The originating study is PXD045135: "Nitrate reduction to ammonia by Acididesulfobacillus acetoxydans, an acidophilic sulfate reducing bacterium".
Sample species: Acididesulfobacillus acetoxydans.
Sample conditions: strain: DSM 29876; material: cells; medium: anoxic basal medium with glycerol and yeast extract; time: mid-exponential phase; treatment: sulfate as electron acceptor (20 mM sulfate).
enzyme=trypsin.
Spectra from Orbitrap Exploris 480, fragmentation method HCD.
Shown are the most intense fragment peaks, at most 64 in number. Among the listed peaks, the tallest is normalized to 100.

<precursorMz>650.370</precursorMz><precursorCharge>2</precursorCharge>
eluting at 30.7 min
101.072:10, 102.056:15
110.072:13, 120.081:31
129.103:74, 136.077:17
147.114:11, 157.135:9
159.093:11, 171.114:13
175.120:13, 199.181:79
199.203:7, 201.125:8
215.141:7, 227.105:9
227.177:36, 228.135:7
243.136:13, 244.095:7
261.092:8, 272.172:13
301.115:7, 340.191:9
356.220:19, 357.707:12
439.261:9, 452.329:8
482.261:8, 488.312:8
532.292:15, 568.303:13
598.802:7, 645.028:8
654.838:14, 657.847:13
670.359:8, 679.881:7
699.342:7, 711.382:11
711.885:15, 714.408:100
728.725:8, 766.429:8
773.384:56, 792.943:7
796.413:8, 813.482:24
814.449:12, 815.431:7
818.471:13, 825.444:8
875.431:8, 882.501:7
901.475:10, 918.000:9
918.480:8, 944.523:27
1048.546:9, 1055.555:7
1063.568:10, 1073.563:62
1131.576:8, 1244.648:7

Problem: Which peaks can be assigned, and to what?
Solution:
  102.056 E immonium
  129.103 y1-H2O
  147.114 y1
  199.181 a2
  227.177 b2
  340.191 internal-PEL
  356.220 b3
  357.707 y6^2
  439.261 internal-VPEL
  488.312 y4
  568.303 internal-PELVE
  714.408 y6
  813.482 y7
  944.523 y8
  1055.555 y9-H2O
  1073.563 y9

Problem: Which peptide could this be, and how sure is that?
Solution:
1. LIEMVPELVEK 99%

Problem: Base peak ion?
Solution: m/z 714.408 is identified as y6, representing the last 6 residues (PELVEK), charge 1+.